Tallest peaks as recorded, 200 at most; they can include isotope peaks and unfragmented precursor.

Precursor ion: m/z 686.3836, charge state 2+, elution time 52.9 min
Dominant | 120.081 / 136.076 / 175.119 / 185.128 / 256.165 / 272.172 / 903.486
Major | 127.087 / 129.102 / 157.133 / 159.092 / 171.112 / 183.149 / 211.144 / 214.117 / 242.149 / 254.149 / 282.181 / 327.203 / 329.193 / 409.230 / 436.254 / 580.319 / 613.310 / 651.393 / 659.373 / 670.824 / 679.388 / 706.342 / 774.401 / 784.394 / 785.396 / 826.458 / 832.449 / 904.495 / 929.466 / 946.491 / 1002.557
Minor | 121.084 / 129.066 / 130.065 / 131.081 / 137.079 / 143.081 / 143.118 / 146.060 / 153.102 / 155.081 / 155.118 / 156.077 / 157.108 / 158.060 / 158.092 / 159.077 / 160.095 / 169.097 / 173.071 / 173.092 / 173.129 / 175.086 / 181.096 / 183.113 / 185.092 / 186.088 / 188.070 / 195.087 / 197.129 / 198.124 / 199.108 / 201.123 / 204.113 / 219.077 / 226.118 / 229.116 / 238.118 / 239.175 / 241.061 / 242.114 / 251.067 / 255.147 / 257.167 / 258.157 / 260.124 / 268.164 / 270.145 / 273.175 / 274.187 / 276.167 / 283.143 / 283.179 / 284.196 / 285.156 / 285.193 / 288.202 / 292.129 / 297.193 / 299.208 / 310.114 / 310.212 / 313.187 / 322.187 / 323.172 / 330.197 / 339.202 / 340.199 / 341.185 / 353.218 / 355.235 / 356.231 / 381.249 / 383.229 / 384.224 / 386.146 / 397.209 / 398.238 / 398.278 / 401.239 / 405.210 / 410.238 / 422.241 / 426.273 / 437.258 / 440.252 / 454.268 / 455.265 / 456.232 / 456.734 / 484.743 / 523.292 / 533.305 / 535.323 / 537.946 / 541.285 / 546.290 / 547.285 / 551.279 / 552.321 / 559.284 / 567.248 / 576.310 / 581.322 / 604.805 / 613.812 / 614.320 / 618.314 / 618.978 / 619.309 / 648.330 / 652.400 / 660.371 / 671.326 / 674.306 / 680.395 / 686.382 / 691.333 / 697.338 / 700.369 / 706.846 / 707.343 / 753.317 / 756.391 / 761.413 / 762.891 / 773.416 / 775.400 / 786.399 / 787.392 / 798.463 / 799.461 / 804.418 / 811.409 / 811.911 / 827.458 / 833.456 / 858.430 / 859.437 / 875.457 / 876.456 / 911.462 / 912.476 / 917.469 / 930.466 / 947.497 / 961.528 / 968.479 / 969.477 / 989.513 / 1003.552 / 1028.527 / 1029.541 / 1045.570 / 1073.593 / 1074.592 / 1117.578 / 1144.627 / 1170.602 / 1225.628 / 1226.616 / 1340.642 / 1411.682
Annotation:
b3: 256.165
b2: 185.128
y1: 175.119
y8: 946.491
b4: 327.203
y8-NH3: 929.466
int. AAA: 214.117
a2: 157.133
int. AAV: 242.149
int. AAAV: 313.187
a4: 299.208
p++: 686.382
y2: 276.167
y7-NH3: 858.430
y7: 875.457
y9-NH3: 1028.527
y8-NH3 isotope: 930.466
y4: 576.310
y6: 804.418
int. VAAI: 355.235
y8 isotope: 947.497
y6-NH3: 787.392
y5: 691.333
b5: 426.273
y2-H2O: 258.157
y9: 1045.570
y4-NH3: 559.284
y5-NH3: 674.306
a5: 398.278
y1-NH3: 158.092
y11-NH3: 1170.602
y7 isotope: 876.456
y7-NH3 isotope: 859.437
y1-H2O: 157.108
b3 isotope: 257.167
y3: 405.210
What it could be: {"LAAAVAAIDK[Carbamyl]ETR": "90%"}
Mods: carbamylation on K10 | Molecular formula: C58H102N18O20 | Calculated mass: 1370.7518 Da | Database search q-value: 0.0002 | Order taken from the database: L1-A2

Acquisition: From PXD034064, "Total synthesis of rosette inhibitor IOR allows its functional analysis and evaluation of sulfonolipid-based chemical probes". Digest: trypsin.